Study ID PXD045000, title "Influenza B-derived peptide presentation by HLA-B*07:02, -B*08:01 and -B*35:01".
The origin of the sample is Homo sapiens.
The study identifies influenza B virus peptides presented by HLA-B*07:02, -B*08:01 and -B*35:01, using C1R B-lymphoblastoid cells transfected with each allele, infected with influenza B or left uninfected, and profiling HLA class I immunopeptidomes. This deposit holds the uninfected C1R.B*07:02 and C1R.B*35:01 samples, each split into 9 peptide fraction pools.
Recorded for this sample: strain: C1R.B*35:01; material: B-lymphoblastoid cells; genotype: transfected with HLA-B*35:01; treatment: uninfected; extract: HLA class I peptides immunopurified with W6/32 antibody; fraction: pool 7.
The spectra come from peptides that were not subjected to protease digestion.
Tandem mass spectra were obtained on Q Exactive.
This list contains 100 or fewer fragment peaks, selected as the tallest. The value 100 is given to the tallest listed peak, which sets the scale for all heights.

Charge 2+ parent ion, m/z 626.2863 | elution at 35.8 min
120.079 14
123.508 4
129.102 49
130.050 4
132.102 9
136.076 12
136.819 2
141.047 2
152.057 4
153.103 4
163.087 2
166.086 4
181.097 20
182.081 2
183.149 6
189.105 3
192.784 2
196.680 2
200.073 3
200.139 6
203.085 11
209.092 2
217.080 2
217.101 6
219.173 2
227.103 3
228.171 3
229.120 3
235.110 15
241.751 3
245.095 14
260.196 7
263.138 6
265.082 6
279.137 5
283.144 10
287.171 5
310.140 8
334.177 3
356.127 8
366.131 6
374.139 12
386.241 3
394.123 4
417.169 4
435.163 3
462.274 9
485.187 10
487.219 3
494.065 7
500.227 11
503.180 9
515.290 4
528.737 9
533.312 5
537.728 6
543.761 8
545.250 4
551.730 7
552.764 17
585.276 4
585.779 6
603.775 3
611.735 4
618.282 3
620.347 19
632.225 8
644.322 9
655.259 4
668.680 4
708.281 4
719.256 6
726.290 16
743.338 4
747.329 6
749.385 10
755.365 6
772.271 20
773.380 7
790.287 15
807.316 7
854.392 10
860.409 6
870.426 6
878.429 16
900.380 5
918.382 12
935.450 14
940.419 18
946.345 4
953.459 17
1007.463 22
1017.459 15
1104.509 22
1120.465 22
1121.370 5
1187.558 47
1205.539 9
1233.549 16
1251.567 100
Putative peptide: M(+15.99)PEEESAKVCL, 99%
Modified residues: oxidation on M1
Calculated monoisotopic mass: 1250.5523 Da
Matched intensity: 55%
Source protein: DNA repair protein RAD50 (RAD50, Q92878)
Location: 779-789
Protein's organism: Homo sapiens
Precursor neutral mass: 1250.558 Da
Fragment annotation:
132.10,y1
235.11,y2
334.18,y3
462.27,y4
533.31,y5
620.35,y6
749.39,y7
878.43,y8
1007.46,y9
1104.51,y10
552.76,y10++
245.10,b2
374.14,b3
503.18,b4
632.23,b5
719.26,b6
790.29,b7
918.38,b8
1017.46,b9
1120.47,b10
860.41,y8-H2O
543.76,y10-H2O++
181.10,b2-CH4SO
310.14,b3-CH4SO
356.13,b3-H2O
655.26,b6-CH4SO
726.29,b7-CH4SO
772.27,b7-H2O
854.39,b8-CH4SO
900.38,b8-H2O
953.46,b9-CH4SO
500.23,b9-H2O++
551.73,b10-H2O++
217.10,a2
1251.57,p
287.17,int. SAK
386.24,int. SAKV
485.19,int. PEEE